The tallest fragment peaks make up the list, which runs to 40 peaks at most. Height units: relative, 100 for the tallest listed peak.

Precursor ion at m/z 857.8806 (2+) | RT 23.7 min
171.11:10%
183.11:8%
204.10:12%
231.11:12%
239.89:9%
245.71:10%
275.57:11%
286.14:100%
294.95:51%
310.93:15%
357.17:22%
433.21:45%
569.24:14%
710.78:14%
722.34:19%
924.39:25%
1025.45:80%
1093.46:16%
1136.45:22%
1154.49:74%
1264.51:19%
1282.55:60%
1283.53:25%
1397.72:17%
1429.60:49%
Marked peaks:
722.34	y6
1025.45	y9
1154.49	y10
1282.55	y11
1429.60	y12
286.14	b2
433.21	b3
569.24	y10-NH3^2+
Candidate: [Acetyl]-DKFQETSDEFEAAR - 0.90
Mods: acetylation on the N-terminus; Chemical formula: C73H107N19O29; Theoretical neutral mass: 1713.7482 Da; Explained intensity: 60%; Bonds covered: 5 of 13; Source protein: Structural maintenance of chromosomes protein 1A (SMC1A, Q14683); Measured neutral mass: 1713.747 Da

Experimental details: The sample originates from Homo sapiens. The sample: run type: fraction series; strain: Jurkat; material: cell lysate; extract: ubiquitinated peptides (COFRADIC enrichment); method: Q Exactive. Protease: trypsin. Ion dissociation was performed by HCD.